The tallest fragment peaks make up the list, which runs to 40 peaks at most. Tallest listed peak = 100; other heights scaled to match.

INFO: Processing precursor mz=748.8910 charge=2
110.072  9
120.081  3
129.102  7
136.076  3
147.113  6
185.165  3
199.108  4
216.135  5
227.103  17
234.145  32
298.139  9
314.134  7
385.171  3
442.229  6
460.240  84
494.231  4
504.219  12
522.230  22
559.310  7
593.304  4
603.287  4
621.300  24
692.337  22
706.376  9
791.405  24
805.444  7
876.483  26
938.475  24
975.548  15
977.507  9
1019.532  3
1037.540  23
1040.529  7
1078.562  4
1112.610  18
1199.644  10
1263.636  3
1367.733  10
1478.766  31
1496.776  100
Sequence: (+27.99)-TPASHVAVFVPESK
Match confidence: 65%
Next best: T(+27.99)PASHVAVFVPESK, probability 25%
The peaks do not settle the modification site.
Neutral mass: 1495.767 Da
Identified fragments (top candidate):
| m/z | ion |
|---|---|
| 110.072 | imm(H) |
| 120.081 | imm(F) |
| 129.102 | y_1-H2O |
| 147.113 | y_1 |
| 199.108 | a_2 |
| 216.135 | y_2-H2O |
| 227.103 | b_2 |
| 234.145 | y_2 |
| 298.139 | b_3 |
| 314.134 | internal-PES |
| 385.171 | b_4 |
| 442.229 | y_4-H2O |
| 460.240 | y_4 |
| 504.219 | b_5-H2O |
| 522.230 | b_5 |
| 559.310 | y_5 |
| 593.304 | a_6 |
| 603.287 | b_6-H2O |
| 621.300 | b_6 |
| 692.337 | b_7 |
| 706.376 | y_6 |
| 791.405 | b_8 |
| 805.444 | y_7 |
| 876.483 | y_8 |
| 938.475 | b_9 |
| 975.548 | y_9 |
| 1019.532 | b_10-H2O |
| 1037.540 | b_10 |
| 1112.610 | y_10 |
| 1199.644 | y_11 |
| 1263.636 | b_12 |
| 1367.733 | y_13 |
| 1496.776 | prec |

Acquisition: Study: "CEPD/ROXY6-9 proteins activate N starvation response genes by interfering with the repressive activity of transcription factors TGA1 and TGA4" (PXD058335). Organism of origin: Arabidopsis thaliana. Sample conditions: strain: Col-0; material: root; treatment: biotin 150 µM, 1 h; extract: streptavidin pull-down of biotinylated proteins. Digestion: trypsin. Acquisition was done on Q Exactive HF. Fragment peaks have been charge-reduced to 1+ wherever their charge could be determined.